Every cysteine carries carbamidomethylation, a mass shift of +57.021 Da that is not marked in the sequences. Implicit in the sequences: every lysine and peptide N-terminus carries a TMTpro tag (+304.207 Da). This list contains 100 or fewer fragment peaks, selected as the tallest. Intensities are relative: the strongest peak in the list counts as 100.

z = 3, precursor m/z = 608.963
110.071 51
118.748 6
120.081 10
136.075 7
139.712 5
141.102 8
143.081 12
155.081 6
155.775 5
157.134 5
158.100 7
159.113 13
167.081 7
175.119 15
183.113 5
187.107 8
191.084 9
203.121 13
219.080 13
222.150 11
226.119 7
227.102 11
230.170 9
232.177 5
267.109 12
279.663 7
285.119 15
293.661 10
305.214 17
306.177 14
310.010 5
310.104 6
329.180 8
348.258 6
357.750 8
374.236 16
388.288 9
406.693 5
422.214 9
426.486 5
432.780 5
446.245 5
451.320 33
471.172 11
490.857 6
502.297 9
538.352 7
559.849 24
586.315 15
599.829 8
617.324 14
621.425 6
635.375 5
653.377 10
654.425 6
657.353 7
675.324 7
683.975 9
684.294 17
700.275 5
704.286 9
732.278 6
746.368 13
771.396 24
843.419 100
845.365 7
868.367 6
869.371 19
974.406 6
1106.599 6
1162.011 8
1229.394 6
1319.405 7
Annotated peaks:
m/z 843.419: y7
m/z 771.396: b5-H3PO4
m/z 869.371: b5
m/z 684.294: b3
m/z 305.214: cleaved tag
m/z 175.119: y1
m/z 586.315: b3-H3PO4
m/z 617.324: y5
m/z 746.368: y6
m/z 471.172: internal PEDE
m/z 502.297: y4
m/z 422.214: y7++
m/z 657.353: b4-H3PO4
Leading candidate: S(+79.97)PDANIPEDEVVR (very high, 99%)
Theoretical neutral mass: 1823.8627 Da
Intensity explained: 33%
From protein: RCSD domain containing 1 (Rcsd1, A0A8I5YCC4)
Residues: 360-372
Taxon: Rattus norvegicus
Neutral mass: 1823.867 Da

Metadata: Species of origin: Rattus norvegicus. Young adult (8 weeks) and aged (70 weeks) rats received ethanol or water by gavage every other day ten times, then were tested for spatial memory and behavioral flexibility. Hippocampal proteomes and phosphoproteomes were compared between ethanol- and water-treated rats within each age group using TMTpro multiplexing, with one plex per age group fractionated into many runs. Sample details: material: hippocampus; time: young adult (8 weeks old at start); extract: phosphopeptide enrichment; tmt mix: ethanol gavage and water gavage rats; fraction: 3. The peptides result from digestion with trypsin. The data come from Q Exactive HF.